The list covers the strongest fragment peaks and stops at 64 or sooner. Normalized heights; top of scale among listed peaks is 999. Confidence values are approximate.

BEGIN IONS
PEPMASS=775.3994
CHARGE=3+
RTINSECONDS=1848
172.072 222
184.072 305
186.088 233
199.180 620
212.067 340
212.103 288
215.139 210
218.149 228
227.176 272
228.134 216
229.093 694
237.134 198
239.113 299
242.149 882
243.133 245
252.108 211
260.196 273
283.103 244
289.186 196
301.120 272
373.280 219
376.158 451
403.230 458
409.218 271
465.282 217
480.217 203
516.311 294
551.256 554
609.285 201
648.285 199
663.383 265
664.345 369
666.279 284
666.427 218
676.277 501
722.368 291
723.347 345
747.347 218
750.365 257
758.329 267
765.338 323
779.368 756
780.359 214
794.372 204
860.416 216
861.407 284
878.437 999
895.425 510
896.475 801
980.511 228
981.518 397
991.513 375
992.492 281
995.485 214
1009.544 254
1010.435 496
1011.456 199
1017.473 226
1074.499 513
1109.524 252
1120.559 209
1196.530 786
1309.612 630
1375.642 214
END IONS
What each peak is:
260.196	y2 +IK
373.280	y3 +L
666.427	y6 +GHV
229.093	b2 +NN
376.158	b3 +F
676.277	b5 +YH
1017.473	b8 +VLE
1074.499	b9 +G
1120.559	y10-NH3
212.067	b2-NH3
758.329	b6-NH3
648.285	a5
Hits:
1) NNFYHVLEGINNNEGHVLIK | 90%
Modified residues: none
Elemental formula: C104H158N30O31
Mass error: +2.3 ppm
Intensity explained: 19%
Bond coverage: 8 of 19
Protein match: Serine/threonine protein kinase VPS15, putative (PF3D7_0823000, Q8IB64)
Observed mass: 2323.176 Da
Order taken from the database: Y4-H5, V6-E8, I10-E14, G15-V17, I19-K20

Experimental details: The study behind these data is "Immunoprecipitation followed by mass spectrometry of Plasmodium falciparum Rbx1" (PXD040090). The sample originates from Plasmodium falciparum 3D7. Interaction partners of the Plasmodium falciparum RING-box protein Rbx1 were identified by Myc-Trap immunoprecipitation from parasites episomally expressing myc-tagged PfRbx1. Wild type D10 parasites processed the same way served as the control, with three experiments each. The sample: treatment: Myc-Trap immunoprecipitation; extract: anti-Myc immunoprecipitate eluate. Enzymatic digestion was performed using trypsin. Measured on Q Exactive HF (HCD).